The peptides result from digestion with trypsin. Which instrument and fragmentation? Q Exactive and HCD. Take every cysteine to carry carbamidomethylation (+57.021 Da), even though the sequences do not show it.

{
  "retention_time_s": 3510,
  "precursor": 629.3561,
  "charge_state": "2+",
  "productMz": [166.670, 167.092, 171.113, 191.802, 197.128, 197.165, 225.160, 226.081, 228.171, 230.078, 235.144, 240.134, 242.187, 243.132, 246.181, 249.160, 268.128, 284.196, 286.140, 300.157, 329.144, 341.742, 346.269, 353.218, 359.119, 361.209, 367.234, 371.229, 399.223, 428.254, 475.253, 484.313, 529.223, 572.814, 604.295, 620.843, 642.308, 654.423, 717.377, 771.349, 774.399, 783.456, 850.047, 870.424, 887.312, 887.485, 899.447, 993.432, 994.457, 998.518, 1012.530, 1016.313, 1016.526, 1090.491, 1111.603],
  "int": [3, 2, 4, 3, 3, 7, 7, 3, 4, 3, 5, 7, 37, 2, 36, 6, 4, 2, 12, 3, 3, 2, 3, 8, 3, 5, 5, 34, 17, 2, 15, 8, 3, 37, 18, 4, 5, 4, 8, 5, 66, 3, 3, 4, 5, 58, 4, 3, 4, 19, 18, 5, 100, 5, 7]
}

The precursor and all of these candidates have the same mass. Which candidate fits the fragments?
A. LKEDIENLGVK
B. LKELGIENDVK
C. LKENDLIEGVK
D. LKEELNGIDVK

Final answer: B, LKELGIENDVK. Looking at matched b and y ions, we get 8 for A, 16 for B, 8 for C and 9 for D.

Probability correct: 99%
Ion assignments:
m/z 246.181: y2
m/z 361.209: y3
m/z 475.253: y4
m/z 604.295: y5
m/z 717.377: y6
m/z 774.399: y7
m/z 887.485: y8
m/z 1016.526: y9
m/z 572.814: y10 2+
m/z 242.187: b2
m/z 371.229: b3
m/z 484.313: b4
m/z 654.423: b6
m/z 783.456: b7
m/z 1012.530: b9
m/z 1111.603: b10
m/z 228.171: y2-H2O
m/z 998.518: y9-H2O
m/z 225.160: b2-NH3
m/z 353.218: b3-H2O
m/z 620.843: precursor-NH3 2+
m/z 171.113: int. LG
m/z 230.078: int. ND
m/z 243.132: int. EL
m/z 284.196: int. LGI
m/z 300.157: int. ELG
m/z 329.144: int. NDV
m/z 359.119: int. END